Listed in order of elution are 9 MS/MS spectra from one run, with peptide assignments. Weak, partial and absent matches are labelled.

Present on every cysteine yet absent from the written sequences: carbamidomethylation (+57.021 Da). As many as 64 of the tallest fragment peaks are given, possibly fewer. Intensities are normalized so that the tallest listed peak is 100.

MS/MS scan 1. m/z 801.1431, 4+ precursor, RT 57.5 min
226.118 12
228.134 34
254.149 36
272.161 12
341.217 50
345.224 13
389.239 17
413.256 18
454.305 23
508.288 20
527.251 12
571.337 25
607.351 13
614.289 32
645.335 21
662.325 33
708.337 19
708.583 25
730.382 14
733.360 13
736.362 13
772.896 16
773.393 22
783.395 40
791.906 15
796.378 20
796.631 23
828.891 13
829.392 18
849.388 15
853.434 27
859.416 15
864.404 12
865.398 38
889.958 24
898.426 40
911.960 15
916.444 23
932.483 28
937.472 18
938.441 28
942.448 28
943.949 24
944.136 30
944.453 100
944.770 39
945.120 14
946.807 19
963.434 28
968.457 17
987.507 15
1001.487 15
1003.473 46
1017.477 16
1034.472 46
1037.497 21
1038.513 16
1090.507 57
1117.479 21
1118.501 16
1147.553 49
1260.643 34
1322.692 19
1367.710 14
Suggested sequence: ASLVHVGSRPYTEFPFGQHSSGEAAQDAVR isolated at M+1, 90%
Bonds covered: 12 of 29; Protein match: von Willebrand factor A domain-containing protein 1 (VWA1, Q6PCB0); Precursor neutral mass: 3200.543 Da (M+1 peak); Order not shown by the fragments: A1-L3, V4-H5, G7-Y11, T12-F14, P15-Q18, A24-D27, A28-R30
Fragment annotation:
m/z 254.149: b3-H2O
m/z 272.161: b3
m/z 345.224: y3
m/z 508.288: b5
m/z 607.351: b6
m/z 614.289: y12 2+
m/z 730.382: y7
m/z 733.360: b20 3+
m/z 772.896: b14 2+
m/z 773.393: b14 2+ isotope
m/z 796.378: precursor-H2O 4+
m/z 796.631: precursor-NH3 4+
m/z 828.891: y16 2+
m/z 829.392: y16 2+ isotope
m/z 859.416: y8
m/z 865.398: y24 3+
m/z 898.426: y25 3+
m/z 916.444: y9
m/z 987.507: b18 2+
m/z 1003.473: y10
m/z 1017.477: y19 2+
m/z 1090.507: y11

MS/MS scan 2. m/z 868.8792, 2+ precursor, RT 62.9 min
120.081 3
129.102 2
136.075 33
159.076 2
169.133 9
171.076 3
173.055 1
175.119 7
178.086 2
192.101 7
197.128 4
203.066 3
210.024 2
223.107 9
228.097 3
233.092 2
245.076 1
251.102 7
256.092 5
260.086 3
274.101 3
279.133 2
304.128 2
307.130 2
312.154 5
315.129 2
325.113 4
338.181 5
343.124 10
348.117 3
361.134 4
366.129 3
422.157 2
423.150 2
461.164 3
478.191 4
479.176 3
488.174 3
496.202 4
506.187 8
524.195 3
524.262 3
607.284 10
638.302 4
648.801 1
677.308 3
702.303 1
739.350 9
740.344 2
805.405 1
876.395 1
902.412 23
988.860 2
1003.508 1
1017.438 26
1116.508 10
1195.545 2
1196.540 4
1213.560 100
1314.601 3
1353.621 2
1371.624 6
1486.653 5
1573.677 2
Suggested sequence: YSDGTPVN(+0.98)YTNWYR, 99%
Bonds covered: 13 of 13; Precursor neutral mass: 1735.744 Da; Order not shown by the fragments: none
Fragment annotation:
m/z 136.075: imm. Y
m/z 159.076: GT internal
m/z 169.133: PV-CO internal
m/z 173.055: DG internal
m/z 175.119: y1
m/z 197.128: PV internal
m/z 203.066: SD internal
m/z 223.107: a2
m/z 233.092: b2-H2O
m/z 251.102: b2
m/z 256.092: DGT-H2O internal
m/z 260.086: SDG internal
m/z 274.101: DGT internal
m/z 312.154: PVN(+0.98) internal
m/z 338.181: y2
m/z 348.117: b3-H2O
m/z 361.134: SDGT internal
m/z 366.129: b3
m/z 423.150: b4
m/z 496.202: a5
m/z 506.187: b5-H2O
m/z 524.195: b5
m/z 524.262: y3
m/z 607.284: y9 2+
m/z 638.302: y4
m/z 648.801: y10-H2O 2+
m/z 677.308: y11-H2O 2+
m/z 702.303: b7-H2O
m/z 739.350: y5
m/z 902.412: y6
m/z 1017.438: y7
m/z 1116.508: y8
m/z 1195.545: y9-H2O
m/z 1196.540: y9-NH3
m/z 1213.560: y9
m/z 1314.601: y10
m/z 1353.621: y11-H2O
m/z 1371.624: y11
m/z 1486.653: y12
m/z 1573.677: y13

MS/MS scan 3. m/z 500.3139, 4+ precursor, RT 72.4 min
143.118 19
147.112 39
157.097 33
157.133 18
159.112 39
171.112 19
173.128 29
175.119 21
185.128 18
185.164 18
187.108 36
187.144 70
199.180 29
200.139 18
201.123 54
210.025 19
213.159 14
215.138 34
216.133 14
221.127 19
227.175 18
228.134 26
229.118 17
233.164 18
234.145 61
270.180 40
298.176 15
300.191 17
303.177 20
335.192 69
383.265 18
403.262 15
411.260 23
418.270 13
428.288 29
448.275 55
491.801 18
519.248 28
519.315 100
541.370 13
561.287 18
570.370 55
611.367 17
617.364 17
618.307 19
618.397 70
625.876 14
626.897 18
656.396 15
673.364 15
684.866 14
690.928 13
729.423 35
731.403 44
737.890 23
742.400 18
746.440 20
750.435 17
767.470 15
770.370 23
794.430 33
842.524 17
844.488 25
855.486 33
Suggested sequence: KSVLLDKIKNLQVALTSK, 99%
Bonds covered: 12 of 17; Protein match: Collagen alpha-3(VI) chain (COL6A3, P12111); Precursor neutral mass: 1997.226 Da; Order not shown by the fragments: K1-S2, K7-L11
Fragment annotation:
m/z 147.112: y1
m/z 216.133: b2
m/z 234.145: y2
m/z 298.176: b3-NH3
m/z 300.191: SVL internal
m/z 335.192: y3
m/z 411.260: b4-NH3
m/z 418.270: b11 3+
m/z 428.288: b4
m/z 448.275: y4
m/z 519.315: y5
m/z 541.370: b5
m/z 626.897: b11 2+
m/z 656.396: b6
m/z 690.928: b12 2+
m/z 746.440: y7
m/z 767.470: b7-NH3
m/z 842.524: y15 2+

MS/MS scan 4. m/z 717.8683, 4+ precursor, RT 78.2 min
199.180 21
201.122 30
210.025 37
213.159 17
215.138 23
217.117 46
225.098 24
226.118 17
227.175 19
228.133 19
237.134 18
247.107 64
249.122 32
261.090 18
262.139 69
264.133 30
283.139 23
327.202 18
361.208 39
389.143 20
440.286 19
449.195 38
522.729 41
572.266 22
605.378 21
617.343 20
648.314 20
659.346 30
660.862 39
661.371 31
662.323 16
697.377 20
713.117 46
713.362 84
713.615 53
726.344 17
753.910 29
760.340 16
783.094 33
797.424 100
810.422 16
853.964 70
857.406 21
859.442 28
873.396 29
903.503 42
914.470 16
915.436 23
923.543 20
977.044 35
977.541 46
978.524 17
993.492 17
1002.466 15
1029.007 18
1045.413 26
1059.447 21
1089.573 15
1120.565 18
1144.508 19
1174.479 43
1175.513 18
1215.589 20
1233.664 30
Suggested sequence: QYNDGLSHFVISSVSPTRYELIVDK isolated at M+1, 80%; else Q(+0.98)YNDGLSHFVISSVSPTRYELIVDK, 5%
A deamidated peptide is hard to tell from a heavier isotope of the unmodified one.
Protein match: Laminin subunit alpha-4 (LAMA4, Q16363); Precursor neutral mass: 2867.444 Da (M+1 peak)
Fragment annotation for the leading candidate:
m/z 199.180: LI-CO internal
m/z 201.122: LS internal
m/z 213.159: VI internal
m/z 225.098: SH internal
m/z 227.175: LI internal
m/z 262.139: y2
m/z 264.133: a2
m/z 361.208: y3
m/z 389.143: b3-NH3
m/z 449.195: b8-H2O 2+
m/z 522.729: b9-H2O 2+
m/z 572.266: b10-H2O 2+
m/z 617.343: y10 2+
m/z 660.862: y11 2+
m/z 697.377: y18 3+
m/z 713.117: precursor-H2O 4+
m/z 713.362: precursor-NH3 4+
m/z 713.615: precursor-NH3 4+ isotope
m/z 753.910: y13 2+
m/z 783.094: y21 3+
m/z 797.424: y14 2+
m/z 853.964: y15 2+
m/z 857.406: b16-H2O 2+
m/z 859.442: y23 3+
m/z 903.503: y16 2+
m/z 977.044: y17 2+
m/z 977.541: y17 2+ isotope
m/z 1144.508: b10-NH3
m/z 1233.664: y10

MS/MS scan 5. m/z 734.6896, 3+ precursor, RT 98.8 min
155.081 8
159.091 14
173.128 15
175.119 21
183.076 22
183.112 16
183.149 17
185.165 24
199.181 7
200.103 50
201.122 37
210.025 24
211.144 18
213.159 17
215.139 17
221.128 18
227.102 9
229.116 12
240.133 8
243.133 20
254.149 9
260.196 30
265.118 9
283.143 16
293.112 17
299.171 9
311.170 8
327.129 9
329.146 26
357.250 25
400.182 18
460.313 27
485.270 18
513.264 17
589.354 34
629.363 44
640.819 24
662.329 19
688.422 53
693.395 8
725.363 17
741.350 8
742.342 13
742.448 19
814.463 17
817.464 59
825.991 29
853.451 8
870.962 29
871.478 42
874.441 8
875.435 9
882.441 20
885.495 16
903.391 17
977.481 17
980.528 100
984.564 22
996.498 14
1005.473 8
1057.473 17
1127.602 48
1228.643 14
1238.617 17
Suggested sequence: AQEALSMGN(+0.98)ATFYEVESILK, 99%
Bonds covered: 13 of 19; Protein match: Laminin subunit gamma-2 (LAMC2, Q13753); Precursor neutral mass: 2201.047 Da; Order not shown by the fragments: A1-Q2, S6-N9, S17-I18, L19-K20
Fragment annotation:
m/z 183.076: b2-NH3
m/z 200.103: b2
m/z 260.196: y2
m/z 329.146: b3
m/z 400.182: b4
m/z 460.313: y4
m/z 485.270: a5
m/z 513.264: b5
m/z 589.354: y5
m/z 688.422: y6
m/z 817.464: y7
m/z 903.391: b9
m/z 980.528: y8
m/z 1127.602: y9
m/z 1228.643: y10
Probably co-isolated: VTFNGLNQMIVIELGTNPLK, 3+, precursor 734.40. Ions: b2 201.122, y3 357.250, y6 629.363, y7 742.448, b8 874.441, y9 984.564

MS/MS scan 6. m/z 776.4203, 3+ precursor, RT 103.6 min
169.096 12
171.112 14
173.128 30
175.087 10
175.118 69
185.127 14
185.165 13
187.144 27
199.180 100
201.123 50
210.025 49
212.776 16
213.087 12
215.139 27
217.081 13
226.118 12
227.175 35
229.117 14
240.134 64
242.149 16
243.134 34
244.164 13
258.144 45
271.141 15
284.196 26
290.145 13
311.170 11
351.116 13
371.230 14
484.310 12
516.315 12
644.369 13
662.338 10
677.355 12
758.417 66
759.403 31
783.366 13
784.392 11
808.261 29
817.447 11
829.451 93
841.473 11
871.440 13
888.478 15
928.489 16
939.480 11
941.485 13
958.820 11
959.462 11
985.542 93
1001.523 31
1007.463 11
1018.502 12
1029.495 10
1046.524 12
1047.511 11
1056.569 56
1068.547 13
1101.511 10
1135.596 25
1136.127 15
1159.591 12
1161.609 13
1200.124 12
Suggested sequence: GTVLLDLQ(+0.98)ETSLAGVANQLLDR, 90%; else GTVLLDLQETSLAGVANQLLDR isolated at M+1, 10%
A deamidated peptide is hard to tell from a heavier isotope of the unmodified one.
Bonds covered: 13 of 21; Protein match: Band 3 anion transport protein (SLC4A1, P02730); Precursor neutral mass: 2326.239 Da; Order not shown by the fragments: T2-V3, D6-Q8, E9-L12, G14-V15
Fragment annotation for the leading candidate:
m/z 175.118: y1
m/z 240.134: b3-H2O
m/z 242.149: LAG internal
m/z 258.144: b3
m/z 290.145: y2
m/z 371.230: b4
m/z 484.310: b5
m/z 516.315: y4
m/z 644.369: y5
m/z 758.417: y6
m/z 829.451: y7
m/z 841.473: b8
m/z 985.542: y9
m/z 1056.569: y10
m/z 1135.596: y21 2+

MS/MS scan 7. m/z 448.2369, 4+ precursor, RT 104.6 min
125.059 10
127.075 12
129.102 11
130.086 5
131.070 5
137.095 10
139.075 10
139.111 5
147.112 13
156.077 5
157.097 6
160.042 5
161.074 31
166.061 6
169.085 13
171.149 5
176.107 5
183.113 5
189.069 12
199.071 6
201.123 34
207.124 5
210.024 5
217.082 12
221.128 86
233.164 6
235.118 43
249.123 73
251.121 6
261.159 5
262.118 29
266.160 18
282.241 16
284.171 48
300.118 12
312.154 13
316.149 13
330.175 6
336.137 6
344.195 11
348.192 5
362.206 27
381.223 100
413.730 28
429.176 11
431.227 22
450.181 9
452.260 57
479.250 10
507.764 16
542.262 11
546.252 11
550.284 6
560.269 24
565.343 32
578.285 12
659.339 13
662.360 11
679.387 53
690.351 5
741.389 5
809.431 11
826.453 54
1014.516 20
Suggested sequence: TFLSEVVGMFNIAPHK, 99%
Bonds covered: 12 of 15; Protein match: Collagen alpha-6(VI) chain (COL6A6, A6NMZ7); Precursor neutral mass: 1788.918 Da; Order not shown by the fragments: T1-F2, S4-E5
Fragment annotation:
m/z 129.102: y1-H2O
m/z 130.086: y1-NH3
m/z 147.112: y1
m/z 157.097: VG internal
m/z 161.074: GM-CO internal
m/z 183.113: LS-H2O internal
m/z 189.069: GM internal
m/z 199.071: SE-H2O internal
m/z 201.123: LS internal
m/z 207.124: PH-CO internal
m/z 217.082: SE internal
m/z 221.128: a2
m/z 233.164: FL-CO internal
m/z 235.118: PH internal
m/z 249.123: b2
m/z 261.159: FL internal
m/z 262.118: FN internal
m/z 266.160: y2-H2O
m/z 284.171: y2
m/z 316.149: SEV internal
m/z 336.137: GMF internal
m/z 344.195: b3-H2O
m/z 348.192: FLS internal
m/z 362.206: b3
m/z 381.223: y3
m/z 413.730: y7 2+
m/z 431.227: b4-H2O
m/z 450.181: GMFN internal
m/z 452.260: y4
m/z 479.250: y8 2+
m/z 507.764: y9 2+
m/z 550.284: a5
m/z 560.269: b5-H2O
m/z 565.343: y5
m/z 578.285: b5
m/z 659.339: b6-H2O
m/z 662.360: y6-NH3
m/z 679.387: y6
m/z 809.431: y7-NH3
m/z 826.453: y7
m/z 1014.516: y9

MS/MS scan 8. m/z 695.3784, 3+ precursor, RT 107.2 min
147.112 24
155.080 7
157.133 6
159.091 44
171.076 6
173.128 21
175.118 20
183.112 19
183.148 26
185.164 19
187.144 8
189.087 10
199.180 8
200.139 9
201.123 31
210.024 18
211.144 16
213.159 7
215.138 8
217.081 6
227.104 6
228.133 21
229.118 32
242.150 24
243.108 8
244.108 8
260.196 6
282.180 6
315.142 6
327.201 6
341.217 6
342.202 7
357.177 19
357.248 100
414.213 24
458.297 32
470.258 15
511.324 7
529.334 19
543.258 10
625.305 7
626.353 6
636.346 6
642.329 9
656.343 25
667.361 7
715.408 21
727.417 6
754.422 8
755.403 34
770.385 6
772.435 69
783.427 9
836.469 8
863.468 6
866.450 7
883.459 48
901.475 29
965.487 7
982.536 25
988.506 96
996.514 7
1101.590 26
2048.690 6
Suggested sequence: LDLQWVQVLSEGWATPLK isolated at M+1, 90%
Bonds covered: 16 of 17; Protein match: Bifunctional 3'-phosphoadenosine 5'-phosphosulfate synthase 2 (PAPSS2, O95340); Precursor neutral mass: 2083.113 Da (M+1 peak); Order not shown by the fragments: L1-D2
Fragment annotation:
m/z 147.112: y1
m/z 159.091: imm. W
m/z 183.148: PL-CO internal
m/z 185.164: VL-CO internal
m/z 189.087: SE-CO internal
m/z 200.139: VQ-CO internal
m/z 201.123: a2
m/z 211.144: PL internal
m/z 213.159: VL internal
m/z 217.081: SE internal
m/z 228.133: VQ internal
m/z 229.118: b2
m/z 242.150: LQ internal
m/z 244.108: GW internal
m/z 260.196: y2
m/z 315.142: QW internal
m/z 327.201: VQV internal
m/z 341.217: QVL internal
m/z 342.202: b3
m/z 357.177: DLQ internal
m/z 357.248: y3
m/z 414.213: QWV internal
m/z 458.297: y4
m/z 470.258: b4
m/z 511.324: y5-H2O
m/z 529.334: y5
m/z 543.258: DLQW internal
m/z 656.343: b5
m/z 715.408: y6
m/z 727.417: a6
m/z 754.422: y7-H2O
m/z 755.403: b6
m/z 772.435: y7
m/z 866.450: b7-NH3
m/z 883.459: b7
m/z 901.475: y8
m/z 982.536: b8
m/z 988.506: y9
m/z 1101.590: y10

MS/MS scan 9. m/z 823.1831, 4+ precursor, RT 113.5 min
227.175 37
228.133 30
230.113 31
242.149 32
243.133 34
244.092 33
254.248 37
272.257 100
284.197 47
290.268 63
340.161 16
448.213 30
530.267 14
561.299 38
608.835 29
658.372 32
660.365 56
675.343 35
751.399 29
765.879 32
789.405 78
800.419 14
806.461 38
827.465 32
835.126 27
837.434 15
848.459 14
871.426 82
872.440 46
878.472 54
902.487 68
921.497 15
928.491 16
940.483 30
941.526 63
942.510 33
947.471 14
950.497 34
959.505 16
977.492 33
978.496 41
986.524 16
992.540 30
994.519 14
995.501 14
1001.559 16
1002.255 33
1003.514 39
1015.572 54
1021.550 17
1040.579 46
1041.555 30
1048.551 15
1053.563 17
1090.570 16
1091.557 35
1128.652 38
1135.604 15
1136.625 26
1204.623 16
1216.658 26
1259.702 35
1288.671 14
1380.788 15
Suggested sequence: AGTQIENIEEDFRDGLKLMLLLEVISGER isolated at M+1, 85%
Bonds covered: 9 of 28; Protein match: Alpha-actinin-1 (ACTN1, P12814); Precursor neutral mass: 3288.703 Da (M+1 peak); Order not shown by the fragments: A1-T3, Q4-L18, S26-R29
Fragment annotation:
m/z 230.113: b3
m/z 340.161: b4-H2O
m/z 448.213: y4
m/z 561.299: y5
m/z 660.365: y6
m/z 789.405: y7
m/z 902.487: y8
m/z 1015.572: y9
m/z 1128.652: y10
m/z 1259.702: y11

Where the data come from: Species of origin: Homo sapiens. Sample details: material: lung tissue; clinical group: adjacent non-malignant lung tissue; method: nanoLC-MS/MS, Q Exactive Plus, data-dependent, label-free. Proteolysis was carried out with trypsin. For these spectra the fragmentation method was HCD.